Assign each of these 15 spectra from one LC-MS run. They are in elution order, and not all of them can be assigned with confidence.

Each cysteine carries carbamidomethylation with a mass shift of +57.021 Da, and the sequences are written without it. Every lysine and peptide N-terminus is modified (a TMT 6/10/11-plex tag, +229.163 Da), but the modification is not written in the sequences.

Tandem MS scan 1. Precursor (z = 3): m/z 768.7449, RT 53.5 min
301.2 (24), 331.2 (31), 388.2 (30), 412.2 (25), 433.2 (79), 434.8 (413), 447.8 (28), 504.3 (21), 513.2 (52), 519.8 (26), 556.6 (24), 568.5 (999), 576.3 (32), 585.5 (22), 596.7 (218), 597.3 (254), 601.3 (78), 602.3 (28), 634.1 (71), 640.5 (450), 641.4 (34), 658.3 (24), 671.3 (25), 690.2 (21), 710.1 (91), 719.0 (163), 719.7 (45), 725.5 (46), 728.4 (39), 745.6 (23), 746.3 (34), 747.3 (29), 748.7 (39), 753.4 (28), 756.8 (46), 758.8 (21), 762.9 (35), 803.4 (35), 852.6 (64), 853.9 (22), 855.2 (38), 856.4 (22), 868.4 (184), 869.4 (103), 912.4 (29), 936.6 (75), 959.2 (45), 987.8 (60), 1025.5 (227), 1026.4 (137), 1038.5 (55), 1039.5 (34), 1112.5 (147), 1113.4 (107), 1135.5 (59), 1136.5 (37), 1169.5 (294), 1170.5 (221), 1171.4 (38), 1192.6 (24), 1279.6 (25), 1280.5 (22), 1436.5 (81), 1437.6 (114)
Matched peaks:
y2 +GK 433.2
y3 +A 504.3
y4 +P 601.3
y4²⁺ 301.2
y5 +G 658.3
y7 +PP(ox) 868.4
y7²⁺ 434.8
y9 +P(ox)G 1038.5
y9²⁺ 519.8
y10 +P 1135.5
y10²⁺ 568.5
y11 +G 1192.6
y11²⁺ 597.3
y12 +S 1279.6
y12²⁺ 640.5
y14²⁺ +GI 725.5
b1 +T 331.2
b2 +G 388.2
b5 +P(ox)P(ox)G 671.3
b8 +PSG 912.4
b9 +I 1025.5
b10 +S 1112.5
b11 +G 1169.5
b14 +PP(ox)G 1436.5
b14²⁺ 719.0
y6-H2O 753.4
b11-H2O²⁺ 576.3
b14-H2O²⁺ or b14-NH3²⁺ 710.1
y4 iso1 602.3
y7 iso1 869.4
b9 iso1 1026.4
y9 iso1 1039.5
b10 iso1 1113.4
y10 iso1 1136.5
b11 iso1 1170.5
y12 iso1 1280.5
Proposed peptide: TGP(ox)P(ox)GPSGISGPP(ox)GPP(ox)GPAGK
Est. probability: 50%
Runners-up: TGPP(ox)GP(ox)SGISGPP(ox)GPP(ox)GPAGK (20%)
Positional isomers that this scan does not fully resolve.

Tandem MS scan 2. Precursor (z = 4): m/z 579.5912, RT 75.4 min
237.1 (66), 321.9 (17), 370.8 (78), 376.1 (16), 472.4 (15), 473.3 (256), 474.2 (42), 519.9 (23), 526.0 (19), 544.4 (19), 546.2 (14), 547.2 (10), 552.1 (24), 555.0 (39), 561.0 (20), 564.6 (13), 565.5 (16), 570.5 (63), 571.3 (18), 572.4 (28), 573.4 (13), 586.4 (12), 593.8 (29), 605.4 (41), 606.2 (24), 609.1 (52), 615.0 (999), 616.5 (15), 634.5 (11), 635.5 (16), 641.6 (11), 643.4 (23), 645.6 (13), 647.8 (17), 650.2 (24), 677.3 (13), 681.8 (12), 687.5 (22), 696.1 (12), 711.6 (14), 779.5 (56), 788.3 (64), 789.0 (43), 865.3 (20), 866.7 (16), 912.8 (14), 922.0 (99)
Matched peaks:
y2 +PK 473.3
y4 +GL 643.4
y5²⁺ +P 370.8
b8-H2O²⁺ 687.5
b10-H2O²⁺ 779.5
b14-H3PO4³⁺ or b13³⁺ 615.0
b13²⁺ or b14-H3PO4²⁺ 922.0
y2 iso1 474.2
Proposed peptide: KRPSLPSS(ph)PSPGLPK
Est. probability: 55%
Runners-up: KRPSLPSSPS(ph)PGLPK (25%); KRPS(ph)LPSSPSPGLPK (10%); KRPSLPS(ph)SPSPGLPK (5%)
Positional isomers that this scan does not fully resolve.

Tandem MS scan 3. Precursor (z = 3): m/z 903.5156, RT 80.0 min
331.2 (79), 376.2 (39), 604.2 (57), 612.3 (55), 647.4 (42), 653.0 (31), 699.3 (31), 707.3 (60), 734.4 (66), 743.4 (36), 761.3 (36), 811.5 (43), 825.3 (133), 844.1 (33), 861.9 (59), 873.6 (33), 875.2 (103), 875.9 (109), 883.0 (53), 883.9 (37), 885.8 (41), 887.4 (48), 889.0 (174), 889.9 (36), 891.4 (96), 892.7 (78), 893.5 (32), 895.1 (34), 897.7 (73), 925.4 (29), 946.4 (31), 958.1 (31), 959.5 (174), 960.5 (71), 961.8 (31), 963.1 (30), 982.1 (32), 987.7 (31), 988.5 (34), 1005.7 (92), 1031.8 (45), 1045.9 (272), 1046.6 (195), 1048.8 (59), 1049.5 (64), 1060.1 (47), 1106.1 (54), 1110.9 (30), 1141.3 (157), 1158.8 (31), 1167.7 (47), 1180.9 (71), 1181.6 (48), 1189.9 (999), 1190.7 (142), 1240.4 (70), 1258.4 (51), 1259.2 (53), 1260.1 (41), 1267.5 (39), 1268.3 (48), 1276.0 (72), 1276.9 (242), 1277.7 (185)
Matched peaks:
y1 +K 376.2
y4 +GTL 647.4
y5 +S 734.4
y7 +PQ 959.5
y14²⁺ 892.7
y16²⁺ +PQ(deam) 1005.7
y19²⁺ +ALS 1141.3
y20²⁺ +P 1189.9
b1 +T 331.2
b4 +PAL 612.3
b5 +S 699.3
b7 +PQ(deam) 925.4
b13²⁺ 811.5
b14²⁺ +Q 875.9
b18²⁺ 1060.1
y7 iso1 960.5
Proposed peptide: TPALSPQ(deam)RPLTTQQPQSGTLK
Est. probability: 65%
Runners-up: TPALSPQRPLTTQ(deam)QPQSGTLK (15%); TPALSPQRPLTTQQPQ(deam)SGTLK (5%)
Positional isomers that this scan does not fully resolve.

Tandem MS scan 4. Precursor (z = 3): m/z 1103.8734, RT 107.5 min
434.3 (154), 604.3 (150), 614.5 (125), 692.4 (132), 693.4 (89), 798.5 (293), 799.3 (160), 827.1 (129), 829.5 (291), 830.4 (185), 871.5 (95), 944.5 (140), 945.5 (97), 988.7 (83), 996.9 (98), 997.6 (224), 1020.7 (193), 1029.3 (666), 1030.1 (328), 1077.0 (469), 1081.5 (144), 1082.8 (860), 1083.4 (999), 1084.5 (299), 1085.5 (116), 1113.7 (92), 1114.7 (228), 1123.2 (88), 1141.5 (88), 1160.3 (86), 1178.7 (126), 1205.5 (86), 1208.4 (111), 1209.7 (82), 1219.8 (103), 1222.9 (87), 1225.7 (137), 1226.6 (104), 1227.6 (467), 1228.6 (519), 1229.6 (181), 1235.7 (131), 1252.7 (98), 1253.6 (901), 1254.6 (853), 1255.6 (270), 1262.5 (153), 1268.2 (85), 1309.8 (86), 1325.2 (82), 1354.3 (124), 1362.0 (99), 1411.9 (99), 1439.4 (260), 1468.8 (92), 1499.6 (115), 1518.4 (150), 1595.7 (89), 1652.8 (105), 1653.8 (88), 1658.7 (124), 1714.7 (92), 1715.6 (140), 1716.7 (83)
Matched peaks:
y6 692.4
y7 +H 829.5
y8 +D 944.5
y11 +PSV 1227.6
y11²⁺ 614.5
y15 1595.7
y15²⁺ 798.5
y16 +G 1652.8
y16²⁺ 827.1
y20²⁺ 1029.3
b2 +GF 434.3
b4 +P(ox)G 604.3
b7 +P(ox)PG 871.5
b9 +PD 1083.4
b11 +GL 1253.6
b16 1714.7
b25²⁺ 1309.8
b27²⁺ +GF 1411.9
b21-H2O²⁺ 1081.5
a11 1225.7
y7 iso1 830.4
y8 iso1 945.5
b9 iso1 1084.5
b11 iso1 1254.6
y16 iso1 1653.8
Proposed peptide: GFP(ox)GP(ox)PGPDGLP(ox)GSM(ox)GPP(ox)GTPSVDHGFLVTR
Est. probability: 35%

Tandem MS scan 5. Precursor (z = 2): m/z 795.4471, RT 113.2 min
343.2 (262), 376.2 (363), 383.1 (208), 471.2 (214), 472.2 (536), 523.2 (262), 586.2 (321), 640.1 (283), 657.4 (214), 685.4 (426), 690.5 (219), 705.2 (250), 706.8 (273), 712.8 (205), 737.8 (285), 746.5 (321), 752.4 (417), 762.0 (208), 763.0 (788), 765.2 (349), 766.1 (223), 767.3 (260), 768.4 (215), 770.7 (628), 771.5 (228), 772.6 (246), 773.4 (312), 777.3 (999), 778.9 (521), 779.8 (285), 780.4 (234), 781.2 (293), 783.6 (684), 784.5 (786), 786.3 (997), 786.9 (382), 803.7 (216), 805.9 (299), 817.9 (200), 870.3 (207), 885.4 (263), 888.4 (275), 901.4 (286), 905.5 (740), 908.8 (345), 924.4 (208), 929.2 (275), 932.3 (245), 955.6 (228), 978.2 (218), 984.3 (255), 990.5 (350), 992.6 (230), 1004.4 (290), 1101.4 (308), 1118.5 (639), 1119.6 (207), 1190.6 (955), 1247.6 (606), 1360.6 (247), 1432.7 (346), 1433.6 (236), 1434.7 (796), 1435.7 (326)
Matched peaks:
y4 471.2
y6 +SF 705.2
y8 +VT 905.5
y9 +V 1004.4
y10 +N 1118.5
y11 +Q(deam) 1247.6
b1 +I 343.2
b2 +Q(deam) 472.2
b3 +N 586.2
b4 +V 685.4
b5 +V 784.5
b6 +T 885.4
b9 +SFA 1190.6
y3-NH3 383.1
y8-NH3 888.4
b5-NH3 767.3
b7-NH3 955.6
a4 657.4
precursor-H2O²⁺ 786.3
Proposed peptide: IQ(deam)NVVTSFAPQR
Est. probability: 99%

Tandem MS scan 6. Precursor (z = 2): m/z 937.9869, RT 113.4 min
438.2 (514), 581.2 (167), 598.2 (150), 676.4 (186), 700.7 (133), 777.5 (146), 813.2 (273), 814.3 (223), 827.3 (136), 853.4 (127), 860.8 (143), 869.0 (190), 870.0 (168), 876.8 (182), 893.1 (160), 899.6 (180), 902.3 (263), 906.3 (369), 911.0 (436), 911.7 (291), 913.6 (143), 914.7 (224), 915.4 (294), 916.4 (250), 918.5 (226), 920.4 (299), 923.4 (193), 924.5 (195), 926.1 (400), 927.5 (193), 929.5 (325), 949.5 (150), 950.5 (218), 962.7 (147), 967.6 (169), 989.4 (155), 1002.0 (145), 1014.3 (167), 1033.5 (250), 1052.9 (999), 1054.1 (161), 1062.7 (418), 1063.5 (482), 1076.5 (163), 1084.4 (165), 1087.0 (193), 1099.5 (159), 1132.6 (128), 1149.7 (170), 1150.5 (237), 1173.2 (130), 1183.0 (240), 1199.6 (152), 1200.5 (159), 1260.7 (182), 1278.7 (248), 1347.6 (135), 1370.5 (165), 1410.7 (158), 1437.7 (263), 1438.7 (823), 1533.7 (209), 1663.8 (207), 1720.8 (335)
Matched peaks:
y4 438.2
y5 +C 598.2
y7 +SQ 813.2
y8 +L 926.1
y11 +TTA 1199.6
b4 676.4
b5 +T 777.5
b7 +TA 949.5
b8 +L 1062.7
b9 +S 1149.7
b11 +QC 1437.7
y5-NH3 581.2
b10-NH3 1260.7
Proposed peptide: LYGITTALSQCPQGH
Est. probability: 99%

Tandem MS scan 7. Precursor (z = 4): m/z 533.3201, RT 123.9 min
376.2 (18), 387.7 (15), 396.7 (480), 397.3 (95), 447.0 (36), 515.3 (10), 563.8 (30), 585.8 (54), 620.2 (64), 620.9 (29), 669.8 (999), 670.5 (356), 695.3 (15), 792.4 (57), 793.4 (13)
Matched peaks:
y1 +K 376.2
y4 +GN(deam)F 695.3
y5 +P 792.4
y5²⁺ 396.7
b6²⁺ 563.8
b8²⁺ +LV 669.8
y5 iso1 793.4
Proposed peptide: MKPVPDLVPGN(deam)FK
Est. probability: 85%

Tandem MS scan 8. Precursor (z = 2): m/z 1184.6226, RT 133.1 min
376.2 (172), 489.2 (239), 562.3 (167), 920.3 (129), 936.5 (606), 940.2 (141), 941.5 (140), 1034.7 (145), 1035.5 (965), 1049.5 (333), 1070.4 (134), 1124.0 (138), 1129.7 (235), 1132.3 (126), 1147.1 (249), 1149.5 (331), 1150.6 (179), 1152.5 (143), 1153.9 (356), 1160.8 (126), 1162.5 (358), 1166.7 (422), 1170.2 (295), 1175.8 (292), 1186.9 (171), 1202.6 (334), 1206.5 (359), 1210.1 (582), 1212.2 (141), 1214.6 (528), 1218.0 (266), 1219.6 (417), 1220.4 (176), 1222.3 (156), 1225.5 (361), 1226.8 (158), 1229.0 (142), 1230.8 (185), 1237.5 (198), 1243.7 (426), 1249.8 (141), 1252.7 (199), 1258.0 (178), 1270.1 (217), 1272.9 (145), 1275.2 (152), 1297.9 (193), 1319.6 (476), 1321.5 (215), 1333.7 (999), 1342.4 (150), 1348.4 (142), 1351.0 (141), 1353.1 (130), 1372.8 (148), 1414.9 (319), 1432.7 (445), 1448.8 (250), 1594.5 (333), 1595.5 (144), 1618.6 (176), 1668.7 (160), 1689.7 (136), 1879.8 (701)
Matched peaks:
y1 +K 376.2
y5 936.5
y6 +I 1049.5
y7 +I 1162.5
y8 +G 1219.6
y9 +N 1333.7
y10 +D 1448.8
y12 +GY 1668.7
y14 +PN 1879.8
y16²⁺ +ST 1034.7
b3 +AST 489.2
b7 920.3
b8 +D 1035.5
b9 +N 1149.5
b10 +G 1206.5
b11 +I 1319.6
b12 +I 1432.7
b13 +W 1618.6
b14 +A 1689.7
precursor-H2O²⁺ 1175.8
b9 iso1 1150.6
y8 iso1 1220.4
Proposed peptide: ASTPNGYDNGIIWATW(ox)K
Est. probability: 55%
Runners-up: ASTPNGYDNGIIW(ox)ATWK (10%)
Positional isomers that this scan does not fully resolve.

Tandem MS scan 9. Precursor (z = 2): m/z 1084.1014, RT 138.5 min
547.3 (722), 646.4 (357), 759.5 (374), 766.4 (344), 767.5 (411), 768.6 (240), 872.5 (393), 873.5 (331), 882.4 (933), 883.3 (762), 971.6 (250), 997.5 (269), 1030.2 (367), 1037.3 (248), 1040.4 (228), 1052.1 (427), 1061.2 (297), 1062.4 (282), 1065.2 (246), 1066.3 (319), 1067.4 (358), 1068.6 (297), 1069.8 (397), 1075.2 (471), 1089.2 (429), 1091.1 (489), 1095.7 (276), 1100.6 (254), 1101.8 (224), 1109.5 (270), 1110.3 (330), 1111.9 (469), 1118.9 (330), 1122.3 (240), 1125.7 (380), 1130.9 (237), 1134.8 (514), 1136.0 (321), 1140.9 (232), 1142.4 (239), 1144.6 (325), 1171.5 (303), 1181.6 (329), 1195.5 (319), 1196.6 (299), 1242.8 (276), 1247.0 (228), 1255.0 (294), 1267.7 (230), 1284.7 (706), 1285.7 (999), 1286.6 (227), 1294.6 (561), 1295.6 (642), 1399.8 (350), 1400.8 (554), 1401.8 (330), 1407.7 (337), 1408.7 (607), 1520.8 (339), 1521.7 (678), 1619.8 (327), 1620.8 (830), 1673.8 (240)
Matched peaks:
y3 +GNK 547.3
y4 +V 646.4
y5 +L 759.5
y6 +L 872.5
y7 +V 971.6
y8 +Q(deam) 1100.6
y9 +A 1171.5
y10 +N 1285.7
y11 +D 1400.8
y13 +SW 1673.8
b4 767.5
b5 +D 882.4
b7 +NA 1067.4
b9 +Q(deam)V 1295.6
b10 +L 1408.7
b11 +L 1521.7
b12 +V 1620.8
y10-H2O 1267.7
precursor-H2O²⁺ 1075.2
b4 iso1 768.6
b7 iso1 1068.6
y10 iso1 1286.6
y11 iso1 1401.8
Proposed peptide: TYSWDNAQ(deam)VLLVGNK
Est. probability: 75%
Runners-up: TYSWDNAQVILVGNK via the M+1 peak (10%); TYSWDNAQ(deam)VILVGNK (5%)

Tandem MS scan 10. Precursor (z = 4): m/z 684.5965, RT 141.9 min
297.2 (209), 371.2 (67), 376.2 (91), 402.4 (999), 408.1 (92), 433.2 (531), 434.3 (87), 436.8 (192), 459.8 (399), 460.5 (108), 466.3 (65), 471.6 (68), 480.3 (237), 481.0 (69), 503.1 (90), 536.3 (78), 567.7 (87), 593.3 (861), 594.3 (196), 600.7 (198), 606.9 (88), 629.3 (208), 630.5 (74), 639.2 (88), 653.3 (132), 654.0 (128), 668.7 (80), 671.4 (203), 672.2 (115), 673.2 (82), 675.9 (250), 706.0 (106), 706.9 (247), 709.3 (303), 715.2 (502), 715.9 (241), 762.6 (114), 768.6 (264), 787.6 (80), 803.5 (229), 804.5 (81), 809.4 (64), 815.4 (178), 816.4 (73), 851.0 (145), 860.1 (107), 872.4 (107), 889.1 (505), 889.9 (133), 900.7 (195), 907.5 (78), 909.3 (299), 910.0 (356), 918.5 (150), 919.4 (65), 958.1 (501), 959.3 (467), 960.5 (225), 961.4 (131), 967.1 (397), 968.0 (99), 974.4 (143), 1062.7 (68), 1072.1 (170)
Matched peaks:
y1 +K 376.2
y2 +G 433.2
y3 +C 593.3
y3²⁺ 297.2
y5 +PI 803.5
y6 +D 918.5
y6²⁺ 459.8
y9²⁺ +CQV 653.3
y13²⁺ 889.1
b5 629.3
b6 +W 815.4
b7 +G 872.4
b12²⁺ 715.9
b14²⁺ +CQ 860.1
b15²⁺ +V 909.3
b16²⁺ +D 967.1
b18²⁺ +PI 1072.1
b12-H2O²⁺ 706.9
b14-H2O²⁺ 851.0
b16-H2O²⁺ 958.1
y5²⁺ or a2 402.4
y2 iso1 434.3
y3 iso1 594.3
b5 iso1 630.5
y5 iso1 804.5
b6 iso1 816.4
y6 iso1 919.4
Proposed peptide: SLGAAWGSPCTLCQVDPICGK
Est. probability: 99%

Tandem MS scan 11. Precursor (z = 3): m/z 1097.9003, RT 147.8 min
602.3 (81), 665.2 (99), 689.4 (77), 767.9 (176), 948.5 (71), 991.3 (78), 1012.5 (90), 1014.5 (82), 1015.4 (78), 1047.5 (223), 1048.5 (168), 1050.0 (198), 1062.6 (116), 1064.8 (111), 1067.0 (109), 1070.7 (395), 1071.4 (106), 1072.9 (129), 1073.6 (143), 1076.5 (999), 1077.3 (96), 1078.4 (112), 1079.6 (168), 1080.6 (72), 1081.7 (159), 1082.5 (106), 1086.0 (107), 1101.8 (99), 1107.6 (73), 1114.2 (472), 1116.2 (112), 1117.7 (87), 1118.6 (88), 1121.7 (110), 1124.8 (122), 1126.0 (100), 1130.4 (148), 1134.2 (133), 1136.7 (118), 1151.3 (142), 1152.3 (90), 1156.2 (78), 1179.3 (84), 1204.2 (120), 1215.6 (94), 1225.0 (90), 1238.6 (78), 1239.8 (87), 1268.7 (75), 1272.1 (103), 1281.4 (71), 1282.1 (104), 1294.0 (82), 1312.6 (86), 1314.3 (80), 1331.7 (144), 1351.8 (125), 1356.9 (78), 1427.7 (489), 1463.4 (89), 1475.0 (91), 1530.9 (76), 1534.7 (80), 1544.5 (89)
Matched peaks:
y8 991.3
y9 +S 1078.4
y10 +H 1215.6
b7 948.5
b8 +V 1047.5
b11 +PIV 1356.9
b18²⁺ 1107.6
b19²⁺ +S 1151.3
b21²⁺ +YV 1282.1
b22²⁺ +V 1331.7
b25²⁺ +M(ox)NH 1530.9
y19-H2O²⁺ 1114.2
b8 iso1 1048.5
Proposed peptide: IFVGSSQVPIVFEN(deam)TDLHSYVVM(ox)NHGR
Est. probability: 35%
Runners-up: IFVGSSQVPIVFENTDLHSYVVM(ox)NHGR via the M+1 peak (35%)
The extra dalton could be deamidation or an isotope peak.

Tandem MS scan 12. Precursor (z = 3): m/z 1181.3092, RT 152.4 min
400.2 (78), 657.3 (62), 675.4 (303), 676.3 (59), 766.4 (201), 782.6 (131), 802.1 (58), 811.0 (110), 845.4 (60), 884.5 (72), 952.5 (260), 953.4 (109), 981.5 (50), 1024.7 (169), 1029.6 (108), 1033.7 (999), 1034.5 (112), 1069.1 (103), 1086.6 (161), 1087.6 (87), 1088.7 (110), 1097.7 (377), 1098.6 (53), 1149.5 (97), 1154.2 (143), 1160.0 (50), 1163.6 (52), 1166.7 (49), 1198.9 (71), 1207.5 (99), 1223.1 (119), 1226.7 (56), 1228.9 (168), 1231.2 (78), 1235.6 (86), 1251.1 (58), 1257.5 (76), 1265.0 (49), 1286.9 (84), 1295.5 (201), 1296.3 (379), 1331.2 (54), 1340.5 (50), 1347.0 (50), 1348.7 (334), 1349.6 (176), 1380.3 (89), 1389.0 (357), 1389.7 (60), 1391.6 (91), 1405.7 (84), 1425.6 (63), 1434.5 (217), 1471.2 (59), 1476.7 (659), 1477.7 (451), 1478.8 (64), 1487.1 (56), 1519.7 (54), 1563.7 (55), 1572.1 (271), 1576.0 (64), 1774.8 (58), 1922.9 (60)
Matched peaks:
y8 1029.6
y9 +G 1086.6
y14²⁺ 782.6
y15²⁺ +G 811.0
y16²⁺ +M(ox) 884.5
y19²⁺ +P(ox)GQ 1033.7
y20²⁺ +A 1069.1
y21²⁺ +G 1097.7
y22²⁺ +L 1154.2
y25²⁺ +P(ox)GL 1295.5
y27²⁺ +GE 1389.0
y31²⁺ 1572.1
b2 +GI 400.2
b6 766.4
b8 +GE 952.5
b11 +P(ox)GL 1235.6
b12 +L 1348.7
b12²⁺ 675.4
b13 +G 1405.7
b14 +A 1476.7
b17 +P(ox)GQ 1774.8
b24²⁺ 1228.9
y19-H2O²⁺ 1024.7
y21-H2O²⁺ 1088.7
b8 iso1 953.4
y9 iso1 1087.6
b12 iso1 1349.6
b14 iso1 1477.7
Proposed peptide: GIP(ox)GPVGEP(ox)GLLGAP(ox)GQM(ox)GPP(ox)GPLGP(ox)SGLP(ox)GLK
Est. probability: 30%

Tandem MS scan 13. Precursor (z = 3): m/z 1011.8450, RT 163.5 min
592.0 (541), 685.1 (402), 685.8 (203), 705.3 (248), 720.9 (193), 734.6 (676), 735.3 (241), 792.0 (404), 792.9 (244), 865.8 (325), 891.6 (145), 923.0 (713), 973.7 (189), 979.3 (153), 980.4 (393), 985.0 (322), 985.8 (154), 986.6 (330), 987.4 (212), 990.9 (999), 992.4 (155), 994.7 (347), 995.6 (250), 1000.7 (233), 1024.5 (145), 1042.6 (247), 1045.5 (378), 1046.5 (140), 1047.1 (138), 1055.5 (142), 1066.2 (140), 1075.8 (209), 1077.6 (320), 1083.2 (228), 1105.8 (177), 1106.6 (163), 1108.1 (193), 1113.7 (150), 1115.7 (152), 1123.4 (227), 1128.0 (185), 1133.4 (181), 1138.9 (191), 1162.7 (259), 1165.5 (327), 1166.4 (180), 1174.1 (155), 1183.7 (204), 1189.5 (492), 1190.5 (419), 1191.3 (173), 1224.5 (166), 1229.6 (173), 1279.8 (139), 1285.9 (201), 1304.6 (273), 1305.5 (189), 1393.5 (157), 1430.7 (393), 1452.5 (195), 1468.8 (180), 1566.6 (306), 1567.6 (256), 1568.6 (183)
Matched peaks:
y6 705.3
y9 +PQD 1045.5
y11 +GS 1189.5
y12 +N(deam) 1304.6
y14 +DM(ox) 1566.6
y17²⁺ +QWV 990.9
b9²⁺ 592.0
b10²⁺ +W 685.1
b11²⁺ +V 734.6
b12²⁺ +D 792.0
b13²⁺ +M(ox) 865.8
b14²⁺ +N(deam) 923.0
b19²⁺ 1165.5
b20-H2O²⁺ 1229.6
y9 iso1 1046.5
y11 iso1 1190.5
y12 iso1 1305.5
y14 iso1 1567.6
Proposed peptide: IIGIFSGHQWVDM(ox)N(deam)GSPQDFNVAVR
Est. probability: 80%

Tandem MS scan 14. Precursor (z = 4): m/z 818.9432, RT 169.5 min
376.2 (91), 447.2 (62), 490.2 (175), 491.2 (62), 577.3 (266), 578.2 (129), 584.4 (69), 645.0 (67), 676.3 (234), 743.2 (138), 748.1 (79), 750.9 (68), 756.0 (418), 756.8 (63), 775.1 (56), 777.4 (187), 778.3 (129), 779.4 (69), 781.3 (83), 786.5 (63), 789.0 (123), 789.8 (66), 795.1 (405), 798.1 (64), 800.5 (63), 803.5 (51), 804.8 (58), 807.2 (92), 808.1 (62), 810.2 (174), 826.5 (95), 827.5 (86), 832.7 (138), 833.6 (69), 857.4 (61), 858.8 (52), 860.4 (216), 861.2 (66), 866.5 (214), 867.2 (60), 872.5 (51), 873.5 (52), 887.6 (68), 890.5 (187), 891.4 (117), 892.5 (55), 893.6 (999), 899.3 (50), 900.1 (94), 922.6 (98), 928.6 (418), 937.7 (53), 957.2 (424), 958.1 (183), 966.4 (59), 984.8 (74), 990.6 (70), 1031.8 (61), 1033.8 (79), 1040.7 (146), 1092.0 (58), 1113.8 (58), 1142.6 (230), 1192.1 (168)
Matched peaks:
y3 +WER 490.2
y4 +S 577.3
y5 +V 676.3
y6 +T 777.4
y7 +L 890.5
b6 826.5
b15²⁺ 900.1
b16²⁺ +N 957.2
b19²⁺ +PDT 1113.8
b21²⁺ +GV 1192.1
y7-H2O 872.5
y7-NH3 873.5
y3 iso1 491.2
y4 iso1 578.2
y7 iso1 891.4
Proposed peptide: VVTPLSPPTNLHLEANPDTGVLTVSWER via the M+1 peak
Est. probability: 55%
Runners-up: VVTPLSPPTNLHLEAN(deam)PDTGVLTVSWER (25%); VVTPLSPPTN(deam)LHLEANPDTGVLTVSWER (5%)

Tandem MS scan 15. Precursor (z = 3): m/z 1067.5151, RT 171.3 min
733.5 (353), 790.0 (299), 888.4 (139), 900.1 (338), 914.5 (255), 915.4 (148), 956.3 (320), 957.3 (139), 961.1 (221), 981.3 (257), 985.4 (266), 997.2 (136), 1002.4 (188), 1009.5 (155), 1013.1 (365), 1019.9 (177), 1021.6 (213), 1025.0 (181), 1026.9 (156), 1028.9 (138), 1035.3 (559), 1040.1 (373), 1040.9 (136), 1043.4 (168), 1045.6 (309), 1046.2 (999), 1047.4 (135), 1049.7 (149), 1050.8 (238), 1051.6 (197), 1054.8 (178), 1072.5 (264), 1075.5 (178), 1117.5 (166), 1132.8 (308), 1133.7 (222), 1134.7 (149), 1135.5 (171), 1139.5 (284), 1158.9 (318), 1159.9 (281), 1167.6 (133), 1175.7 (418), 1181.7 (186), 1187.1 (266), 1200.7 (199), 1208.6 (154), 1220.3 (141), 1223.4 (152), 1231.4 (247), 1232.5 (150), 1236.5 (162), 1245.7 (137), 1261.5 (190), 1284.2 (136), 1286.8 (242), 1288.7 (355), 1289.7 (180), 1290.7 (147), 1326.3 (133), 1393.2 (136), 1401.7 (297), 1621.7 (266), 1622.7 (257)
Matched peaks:
y10 1075.5
y18²⁺ 985.4
y20²⁺ +WN 1135.5
b6 1117.5
b7 +N 1231.4
b9²⁺ +PH 733.5
b10²⁺ +L 790.0
b12²⁺ +GY 900.1
b13²⁺ +I 956.3
b14²⁺ +L 1013.1
b7 iso1 1232.5
Proposed peptide: DYEFM(ox)WNPHLGYILTCPSN(deam)LGTGLR
Est. probability: 30%
Runners-up: DYEFM(ox)WNPHLGYILTCPSNLGTGLR via the M+1 peak (10%); DYEFM(ox)WN(deam)PHLGYILTCPSNLGTGLR (10%)

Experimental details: Sample source (organism): Homo sapiens. Proteolysis: trypsin. Tandem mass spectra were obtained on Orbitrap Fusion by means of CID fragmentation. MS2 resolution: low (0.5 m/z tolerance).